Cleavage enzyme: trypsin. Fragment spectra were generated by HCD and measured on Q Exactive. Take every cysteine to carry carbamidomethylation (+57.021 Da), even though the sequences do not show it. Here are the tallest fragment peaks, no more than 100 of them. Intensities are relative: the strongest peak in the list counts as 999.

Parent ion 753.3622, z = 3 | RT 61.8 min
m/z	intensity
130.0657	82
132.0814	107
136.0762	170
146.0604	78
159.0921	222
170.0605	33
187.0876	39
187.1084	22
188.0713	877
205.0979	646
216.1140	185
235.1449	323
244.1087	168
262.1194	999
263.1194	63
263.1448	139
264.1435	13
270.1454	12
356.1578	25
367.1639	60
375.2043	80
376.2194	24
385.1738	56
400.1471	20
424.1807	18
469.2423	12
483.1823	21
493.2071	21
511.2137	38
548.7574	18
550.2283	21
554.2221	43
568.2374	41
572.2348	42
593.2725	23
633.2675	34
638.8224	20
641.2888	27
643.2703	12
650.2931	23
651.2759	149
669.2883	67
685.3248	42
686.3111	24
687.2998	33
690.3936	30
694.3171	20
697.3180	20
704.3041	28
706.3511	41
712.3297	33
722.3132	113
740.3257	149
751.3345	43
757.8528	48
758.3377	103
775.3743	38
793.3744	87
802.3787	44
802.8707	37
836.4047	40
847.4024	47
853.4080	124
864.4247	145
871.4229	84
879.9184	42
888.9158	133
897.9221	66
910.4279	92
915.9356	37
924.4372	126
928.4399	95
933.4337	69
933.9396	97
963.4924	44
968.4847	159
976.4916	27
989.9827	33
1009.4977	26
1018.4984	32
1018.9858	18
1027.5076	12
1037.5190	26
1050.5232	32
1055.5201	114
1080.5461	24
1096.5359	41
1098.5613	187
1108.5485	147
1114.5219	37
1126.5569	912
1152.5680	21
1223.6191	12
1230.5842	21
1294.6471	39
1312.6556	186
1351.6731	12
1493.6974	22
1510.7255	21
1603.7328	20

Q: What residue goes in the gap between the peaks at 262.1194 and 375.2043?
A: Difference 113.0849, in line with leucine or isoleucine (L/I) (residue mass 113.0841).

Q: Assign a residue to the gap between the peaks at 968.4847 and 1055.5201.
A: The two peaks differ by 87.0354; this matches serine (S), residue mass 87.0320.

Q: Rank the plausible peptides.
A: YVLTGRYDSAPATDGSGTALGW
Confidence in the match: secure

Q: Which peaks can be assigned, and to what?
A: 136.0762: immonium Y; 159.0921: immonium W; 187.0876: y1-H2O; 205.0979: y1; 235.1449: a2; 244.1087: y2-H2O; 262.1194: y2; 270.1454: int. PAT; 375.2043: y3; 385.1738: int. PATD; 638.8224: b12-H2O^2+; 690.3936: b6; 775.3743: b15-H2O^2+; 847.4024: b17-H2O^2+; 897.9221: b18-H2O^2+; 933.4337: b19-H2O^2+; 933.9396: b19-NH3^2+; 968.4847: b8; 989.9827: b20-H2O^2+; 1018.4984: b21-H2O^2+; 1018.9858: b21-NH3^2+; 1027.5076: b21^2+; 1055.5201: b9; 1098.5613: a10; 1108.5485: b10-H2O; 1114.5219: y12-H2O; 1126.5569: b10; 1223.6191: b11; 1294.6471: b12; 1493.6974: b14-NH3; 1510.7255: b14

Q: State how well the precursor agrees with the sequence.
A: Calculation gives m/z 753.3623, hence an error of -0.2 ppm.

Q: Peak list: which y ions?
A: y1, y2 and y3.